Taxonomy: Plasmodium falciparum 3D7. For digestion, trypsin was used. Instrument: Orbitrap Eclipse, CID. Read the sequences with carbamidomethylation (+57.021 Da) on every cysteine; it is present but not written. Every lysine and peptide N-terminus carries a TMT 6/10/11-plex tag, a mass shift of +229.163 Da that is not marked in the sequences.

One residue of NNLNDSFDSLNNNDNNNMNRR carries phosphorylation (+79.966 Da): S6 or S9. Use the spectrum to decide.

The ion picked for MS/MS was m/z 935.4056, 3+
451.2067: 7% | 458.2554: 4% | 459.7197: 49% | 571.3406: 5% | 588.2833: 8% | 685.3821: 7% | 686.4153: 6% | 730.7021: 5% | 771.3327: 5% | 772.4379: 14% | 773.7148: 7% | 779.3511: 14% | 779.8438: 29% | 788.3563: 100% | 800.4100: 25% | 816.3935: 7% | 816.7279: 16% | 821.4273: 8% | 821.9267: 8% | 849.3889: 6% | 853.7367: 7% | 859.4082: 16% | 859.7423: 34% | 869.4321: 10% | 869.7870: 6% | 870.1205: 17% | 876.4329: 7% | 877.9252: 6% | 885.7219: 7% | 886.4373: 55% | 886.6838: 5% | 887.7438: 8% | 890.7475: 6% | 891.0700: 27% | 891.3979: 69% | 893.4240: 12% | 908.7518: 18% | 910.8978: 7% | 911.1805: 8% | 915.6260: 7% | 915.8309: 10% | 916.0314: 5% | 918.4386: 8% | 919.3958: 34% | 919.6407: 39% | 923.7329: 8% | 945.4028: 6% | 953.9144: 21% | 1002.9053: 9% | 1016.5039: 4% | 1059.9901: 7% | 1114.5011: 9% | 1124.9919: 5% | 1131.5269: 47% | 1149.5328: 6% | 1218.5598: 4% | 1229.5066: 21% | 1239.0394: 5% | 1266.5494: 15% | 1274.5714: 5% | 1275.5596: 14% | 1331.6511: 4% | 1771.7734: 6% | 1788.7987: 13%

The peptide is NNLNDS[+79.9663]FDSLNNNDNNNMNRR; the site is S6. Modification at S6 explains y13 2+ at 788.3563, y15 2+ at 919.3958 and b8 at 1229.5066; modification at S9 does not.

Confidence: very strong, 98%
Peak annotations:
- y13 2+, 788.3563
- y7 2+, 459.7197
- b8-H3PO4, 1131.5269
- y15 2+, 919.3958
- y13-NH3 2+, 779.8438
- b5, 800.4100
- y16-H3PO4 2+, 953.9144
- b8, 1229.5066
- b20-H3PO4 2+, 1266.5494
- y13-H2O 2+, 779.3511
- b14-H3PO4, 1788.7987
- b6-H3PO4, 869.4321
- y16 2+, 1002.9053
- y7, 918.4386
- y15-NH3 2+, 910.8978
- b4, 685.3821
- y7-NH3 2+, 451.2067
- y19-H3PO4 2+, 1124.9919
- b3, 571.3406
- b9-H3PO4, 1218.5598
- b2, 458.2554
- b10-H3PO4, 1331.6511
- b7-H3PO4, 1016.5039